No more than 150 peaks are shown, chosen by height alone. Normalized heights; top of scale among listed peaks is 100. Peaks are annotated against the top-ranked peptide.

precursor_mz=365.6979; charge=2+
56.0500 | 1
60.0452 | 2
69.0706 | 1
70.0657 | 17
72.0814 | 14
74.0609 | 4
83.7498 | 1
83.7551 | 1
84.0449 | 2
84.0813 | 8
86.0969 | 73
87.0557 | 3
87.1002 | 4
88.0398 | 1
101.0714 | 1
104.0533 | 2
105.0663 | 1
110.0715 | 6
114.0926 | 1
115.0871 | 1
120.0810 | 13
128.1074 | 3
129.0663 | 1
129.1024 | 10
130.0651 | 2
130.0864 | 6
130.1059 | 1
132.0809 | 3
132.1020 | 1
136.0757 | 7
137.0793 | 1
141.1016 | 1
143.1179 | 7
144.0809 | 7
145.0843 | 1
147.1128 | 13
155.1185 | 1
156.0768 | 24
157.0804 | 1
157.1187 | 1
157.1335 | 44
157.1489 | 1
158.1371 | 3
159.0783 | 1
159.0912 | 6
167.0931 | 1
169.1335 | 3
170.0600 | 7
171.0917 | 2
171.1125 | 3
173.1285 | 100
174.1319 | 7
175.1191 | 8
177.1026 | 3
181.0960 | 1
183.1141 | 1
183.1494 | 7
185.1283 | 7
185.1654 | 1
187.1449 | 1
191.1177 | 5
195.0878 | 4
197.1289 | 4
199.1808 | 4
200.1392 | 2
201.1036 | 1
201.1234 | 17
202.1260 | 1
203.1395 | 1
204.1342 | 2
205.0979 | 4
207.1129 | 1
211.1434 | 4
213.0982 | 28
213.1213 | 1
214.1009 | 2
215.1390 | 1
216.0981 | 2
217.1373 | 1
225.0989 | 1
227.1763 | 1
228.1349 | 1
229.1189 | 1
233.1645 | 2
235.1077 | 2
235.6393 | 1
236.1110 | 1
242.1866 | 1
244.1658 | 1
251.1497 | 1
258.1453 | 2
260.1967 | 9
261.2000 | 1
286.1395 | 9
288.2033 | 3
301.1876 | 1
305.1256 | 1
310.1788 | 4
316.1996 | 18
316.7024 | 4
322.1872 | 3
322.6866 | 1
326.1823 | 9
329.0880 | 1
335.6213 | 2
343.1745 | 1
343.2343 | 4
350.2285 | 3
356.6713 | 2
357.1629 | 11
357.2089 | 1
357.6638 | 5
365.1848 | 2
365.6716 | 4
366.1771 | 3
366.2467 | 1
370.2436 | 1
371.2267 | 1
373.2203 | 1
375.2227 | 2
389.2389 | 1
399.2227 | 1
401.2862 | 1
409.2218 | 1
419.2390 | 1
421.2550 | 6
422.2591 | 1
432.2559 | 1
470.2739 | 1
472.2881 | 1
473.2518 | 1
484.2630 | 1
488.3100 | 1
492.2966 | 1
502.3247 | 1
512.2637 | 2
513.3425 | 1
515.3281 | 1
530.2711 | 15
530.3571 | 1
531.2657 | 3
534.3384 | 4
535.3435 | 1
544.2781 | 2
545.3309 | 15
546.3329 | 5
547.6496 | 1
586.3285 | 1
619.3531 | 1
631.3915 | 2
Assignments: 156.0768 y1 | 213.0982 y2 | 326.1823 y3 | 473.2518 y4 | 530.2711 y5 | 201.1234 b2 | 258.1453 b3 | 195.0878 y2-H2O | 183.1141 b2-H2O | 60.0452 a1 | 173.1285 a2 | 143.1179 int IG-CO | 171.1125 int IG | 177.1026 int GF-CO | 205.0979 int GF | 86.0969 imm(L/I) | 110.0715 imm(H) | 120.0810 imm(F) | 87.1002 imm(L/I) M+1 | 157.0804 y1 M+1 | 174.1319 a2 M+1 | 202.1260 b2 M+1 | 214.1009 y2 M+1
Assignment: SIGFIGH
Certainty: 0.98
Elemental formula: C34H51N9O9
Theoretical neutral mass: 729.3810 Da
Share of listed intensity explained: 45%
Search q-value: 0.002
Protein: ATP-citrate synthase (PSYICH_LOCUS3022, A0A9P0CK62)
Position in protein: 1064-1070
Neutral mass: 729.381 Da

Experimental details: Taxon: Psylliodes chrysocephalus. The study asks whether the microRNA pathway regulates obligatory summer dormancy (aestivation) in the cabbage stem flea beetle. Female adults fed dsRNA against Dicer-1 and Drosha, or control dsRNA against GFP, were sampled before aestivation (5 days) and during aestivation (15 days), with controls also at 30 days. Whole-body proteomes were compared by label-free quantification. Experimental condition: material: whole body, adult females (pool of 4). Enzyme used for proteolysis: trypsin. Precursors were fragmented using HCD; instrument: Q Exactive.